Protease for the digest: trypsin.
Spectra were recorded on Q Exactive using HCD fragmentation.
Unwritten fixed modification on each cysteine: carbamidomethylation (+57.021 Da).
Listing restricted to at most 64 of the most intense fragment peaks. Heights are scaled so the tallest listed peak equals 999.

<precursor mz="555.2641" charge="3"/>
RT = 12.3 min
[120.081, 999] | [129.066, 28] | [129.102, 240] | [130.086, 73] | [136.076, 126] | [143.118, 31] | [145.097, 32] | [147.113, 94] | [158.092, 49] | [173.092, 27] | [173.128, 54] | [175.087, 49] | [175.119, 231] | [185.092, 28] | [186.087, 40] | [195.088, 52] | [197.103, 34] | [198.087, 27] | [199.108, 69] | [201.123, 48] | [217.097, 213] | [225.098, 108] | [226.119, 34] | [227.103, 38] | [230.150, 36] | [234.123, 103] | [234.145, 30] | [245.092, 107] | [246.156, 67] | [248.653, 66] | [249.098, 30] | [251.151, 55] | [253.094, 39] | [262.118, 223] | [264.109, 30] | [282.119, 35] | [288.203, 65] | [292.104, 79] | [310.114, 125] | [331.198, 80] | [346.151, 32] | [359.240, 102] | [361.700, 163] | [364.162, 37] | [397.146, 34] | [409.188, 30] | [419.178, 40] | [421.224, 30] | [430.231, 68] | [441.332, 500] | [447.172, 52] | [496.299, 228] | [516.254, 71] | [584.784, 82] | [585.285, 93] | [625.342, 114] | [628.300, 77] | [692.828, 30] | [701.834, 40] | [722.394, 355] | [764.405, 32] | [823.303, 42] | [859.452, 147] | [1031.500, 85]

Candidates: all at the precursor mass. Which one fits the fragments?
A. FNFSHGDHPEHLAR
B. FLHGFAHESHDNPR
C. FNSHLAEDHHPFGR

A; FNFSHGDHPEHLAR.

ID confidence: 0.99
Assignments:
120.081 → imm. F
158.092 → y1-NH3+
175.119 → y1+
195.088 → internal HG
197.103 → internal SH-CO
199.108 → internal PE-CO
225.098 → internal SH
227.103 → internal PE
234.123 → a2+
245.092 → b2-NH3+
246.156 → y2+
248.653 → y4++
251.151 → internal HL
253.094 → internal DH
262.118 → b2+
264.109 → internal SHG-H2O
282.119 → internal SHG
310.114 → internal HGD
346.151 → internal HPE-H2O
359.240 → y3+
361.700 → y6++
364.162 → internal HPE
397.146 → internal SHGD
409.188 → b3+
421.224 → y7-H2O++
430.231 → y7++
447.172 → internal HGDH
496.299 → y4+
516.254 → y9++
584.784 → y10++
585.285 → y10++ isotope
625.342 → y5+
628.300 → y11++
692.828 → y12-H2O++
701.834 → y12++
722.394 → y6+
859.452 → y7+
1031.500 → y9+